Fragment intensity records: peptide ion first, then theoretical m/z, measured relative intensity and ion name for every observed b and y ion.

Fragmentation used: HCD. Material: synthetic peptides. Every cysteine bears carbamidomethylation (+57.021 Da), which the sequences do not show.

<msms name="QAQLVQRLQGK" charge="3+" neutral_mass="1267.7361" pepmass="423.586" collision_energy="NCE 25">
<mz_array>147.113 200.103 204.134 301.193 328.162 332.193 365.222 414.756 445.277 471.298 535.327 561.823 570.846 601.378 729.437 828.505 941.589</mz_array>
<intensity_array>0.040 0.110 0.090 0.040 0.010 0.020 0.470 1.000 0.020 0.880 0.340 0.110 0.220 0.020 0.100 0.050 0.020</intensity_array>
<annotation>"y1" "b2" "y2" "y5++" "b3" "y3" "y6++" "y7++" "y4" "y8++" "y9++" "b10++" "y10++" "y5" "y6" "y7" "y8"</annotation>
</msms>

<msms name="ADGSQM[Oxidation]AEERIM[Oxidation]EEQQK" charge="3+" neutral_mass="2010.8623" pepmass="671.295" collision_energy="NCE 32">
<mz_array>147.113 187.071 244.093 275.171 331.125 403.230 459.183 532.273 539.271 603.793 606.219 661.315 668.314 703.833 777.350 808.351 841.380 884.896 913.406 921.435 970.920</mz_array>
<intensity_array>0.140 0.390 0.160 0.070 0.070 0.040 0.010 0.070 0.110 0.320 0.020 0.060 0.450 1.000 0.920 0.070 0.350 0.110 0.360 0.050 0.120</intensity_array>
<annotation>"y1" "b2" "b3" "y2" "b4" "y3" "b5" "y4" "y8++" "y9++" "b6" "y5" "y10++" "y11++" "y12++" "y6" "y13++" "y14++" "y15++" "y7" "y16++"</annotation>
</msms>

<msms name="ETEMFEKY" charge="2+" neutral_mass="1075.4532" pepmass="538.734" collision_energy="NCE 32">
<mz_array>182.081 231.098 293.647 310.176 359.167 360.140 439.219 491.181 586.287 638.249 717.328 846.370 947.418</mz_array>
<intensity_array>0.300 0.460 0.030 1.000 0.030 0.210 0.400 0.050 0.600 0.020 0.400 0.390 0.050</intensity_array>
<annotation>"y1" "b2" "y4++" "y2" "y5++" "b3" "y3" "b4" "y4" "b5" "y5" "y6" "y7"</annotation>
</msms>

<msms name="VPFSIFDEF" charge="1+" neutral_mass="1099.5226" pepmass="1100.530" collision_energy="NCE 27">
<mz_array>197.128 344.197 431.229 544.313 691.381 806.408 935.451 1001.461</mz_array>
<intensity_array>0.330 0.290 0.730 0.560 0.550 0.970 1.000 0.450</intensity_array>
<annotation>"b2" "b3" "b4" "b5" "b6" "b7" "b8" "y8"</annotation>
</msms>